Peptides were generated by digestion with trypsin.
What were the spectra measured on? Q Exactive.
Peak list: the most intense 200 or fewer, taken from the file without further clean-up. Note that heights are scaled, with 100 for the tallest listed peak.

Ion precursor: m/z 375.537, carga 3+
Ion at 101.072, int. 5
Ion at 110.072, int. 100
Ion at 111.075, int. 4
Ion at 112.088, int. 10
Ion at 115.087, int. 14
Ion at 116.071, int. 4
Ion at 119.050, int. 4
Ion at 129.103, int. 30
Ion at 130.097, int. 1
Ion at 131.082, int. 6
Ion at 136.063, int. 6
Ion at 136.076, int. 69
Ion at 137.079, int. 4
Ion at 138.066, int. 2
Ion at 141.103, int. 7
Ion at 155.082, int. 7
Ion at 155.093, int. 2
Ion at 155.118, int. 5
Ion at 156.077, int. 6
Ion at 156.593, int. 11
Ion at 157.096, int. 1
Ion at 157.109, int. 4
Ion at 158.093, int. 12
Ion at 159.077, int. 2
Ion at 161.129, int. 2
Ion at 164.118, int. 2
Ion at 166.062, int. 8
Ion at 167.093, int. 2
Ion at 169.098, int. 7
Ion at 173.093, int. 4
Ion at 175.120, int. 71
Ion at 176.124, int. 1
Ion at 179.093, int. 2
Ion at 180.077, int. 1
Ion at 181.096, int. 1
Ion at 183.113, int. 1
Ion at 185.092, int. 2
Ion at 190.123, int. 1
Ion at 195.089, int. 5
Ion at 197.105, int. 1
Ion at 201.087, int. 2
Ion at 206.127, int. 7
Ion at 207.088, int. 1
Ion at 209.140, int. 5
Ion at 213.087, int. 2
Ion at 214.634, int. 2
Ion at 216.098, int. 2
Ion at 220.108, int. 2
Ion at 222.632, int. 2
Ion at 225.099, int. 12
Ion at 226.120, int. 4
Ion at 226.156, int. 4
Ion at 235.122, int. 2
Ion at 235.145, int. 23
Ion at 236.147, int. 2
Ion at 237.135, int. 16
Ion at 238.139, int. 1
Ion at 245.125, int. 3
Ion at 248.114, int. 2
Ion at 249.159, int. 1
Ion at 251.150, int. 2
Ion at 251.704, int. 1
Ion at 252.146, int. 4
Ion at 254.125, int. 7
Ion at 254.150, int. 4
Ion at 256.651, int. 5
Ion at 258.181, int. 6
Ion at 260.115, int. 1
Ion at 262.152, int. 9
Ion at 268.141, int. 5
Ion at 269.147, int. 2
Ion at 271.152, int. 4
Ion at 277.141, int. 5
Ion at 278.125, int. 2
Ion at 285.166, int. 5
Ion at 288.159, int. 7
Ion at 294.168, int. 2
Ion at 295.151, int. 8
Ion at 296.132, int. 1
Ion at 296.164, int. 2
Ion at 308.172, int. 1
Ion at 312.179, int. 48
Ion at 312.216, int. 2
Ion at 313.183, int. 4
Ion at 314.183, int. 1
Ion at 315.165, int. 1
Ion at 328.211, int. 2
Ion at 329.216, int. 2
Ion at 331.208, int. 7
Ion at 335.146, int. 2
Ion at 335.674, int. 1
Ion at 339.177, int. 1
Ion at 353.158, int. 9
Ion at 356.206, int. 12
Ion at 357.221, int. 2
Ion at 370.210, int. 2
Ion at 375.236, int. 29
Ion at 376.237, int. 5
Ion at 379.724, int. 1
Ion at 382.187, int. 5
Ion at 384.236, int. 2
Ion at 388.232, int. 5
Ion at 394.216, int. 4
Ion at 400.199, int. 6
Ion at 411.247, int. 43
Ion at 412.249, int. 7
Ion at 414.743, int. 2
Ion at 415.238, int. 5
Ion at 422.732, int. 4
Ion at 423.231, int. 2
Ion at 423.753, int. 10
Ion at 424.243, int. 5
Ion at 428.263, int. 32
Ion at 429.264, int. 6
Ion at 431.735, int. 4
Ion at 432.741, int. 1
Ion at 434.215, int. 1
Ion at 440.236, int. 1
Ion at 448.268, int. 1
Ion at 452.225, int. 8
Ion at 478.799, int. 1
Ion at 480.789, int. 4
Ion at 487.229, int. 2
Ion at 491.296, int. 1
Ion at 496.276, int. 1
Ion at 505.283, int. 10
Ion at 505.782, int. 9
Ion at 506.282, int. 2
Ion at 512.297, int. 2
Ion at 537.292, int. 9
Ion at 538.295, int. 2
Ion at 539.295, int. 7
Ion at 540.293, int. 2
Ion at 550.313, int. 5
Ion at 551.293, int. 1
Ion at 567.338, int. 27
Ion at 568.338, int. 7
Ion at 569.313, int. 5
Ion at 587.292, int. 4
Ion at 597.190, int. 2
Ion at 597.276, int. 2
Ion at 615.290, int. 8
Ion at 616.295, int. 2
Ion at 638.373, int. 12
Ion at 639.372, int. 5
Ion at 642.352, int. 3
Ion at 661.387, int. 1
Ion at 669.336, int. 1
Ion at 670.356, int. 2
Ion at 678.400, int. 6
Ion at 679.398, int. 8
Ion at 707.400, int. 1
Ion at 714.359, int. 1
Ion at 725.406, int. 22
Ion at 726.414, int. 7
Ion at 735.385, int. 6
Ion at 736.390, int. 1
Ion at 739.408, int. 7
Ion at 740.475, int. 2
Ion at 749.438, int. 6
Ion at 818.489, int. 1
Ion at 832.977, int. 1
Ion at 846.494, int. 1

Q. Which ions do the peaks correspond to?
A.
ion	m/z
immonium H	110.072
y1	175.120
immonium Y	136.076
y2	312.179
y3	411.247
internal GV-CO	129.103
y5	567.338
a2	235.145
y7	725.406
internal VH	237.135
internal HS	225.099
y1-NH3	158.093
y6	638.373
y2^2	156.593
immonium R-NH3	112.088
internal HSAG	353.158
y2-NH3	295.151
b6	615.290
y7 13C	726.414
y5 13C	568.338
y3^2	206.127
y3 13C	412.249
y8^3	288.159
b3	400.199
internal SA-CO	131.082
b3-H2O	382.187
y5-NH3	550.313
y6 13C	639.372
internal VH-CO	209.140
y8-H2O^2	422.732
a6	587.292
y3-NH3	394.216
y8^2	431.735
y1-H2O	157.109
immonium Y 13C	137.079
y2 13C	313.183
immonium H 13C	111.075
y2-H2O	294.168
b4	487.229
b6-H2O	597.276
a2 13C	236.147
internal SA	159.077
internal SAG	216.098
b6 13C	616.295
y8-H2O^2 13C	423.231
internal GV	157.096
internal HS-H2O	207.088
b7	714.359
internal HS-CO	197.105
y7-H2O	707.400
internal VH 13C	238.139
internal SAGV	315.165
y2 13C2	314.183
y1 13C	176.124

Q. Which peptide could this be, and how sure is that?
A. YVHSAGVVHR
Posterior probability: 99%
Next best: none found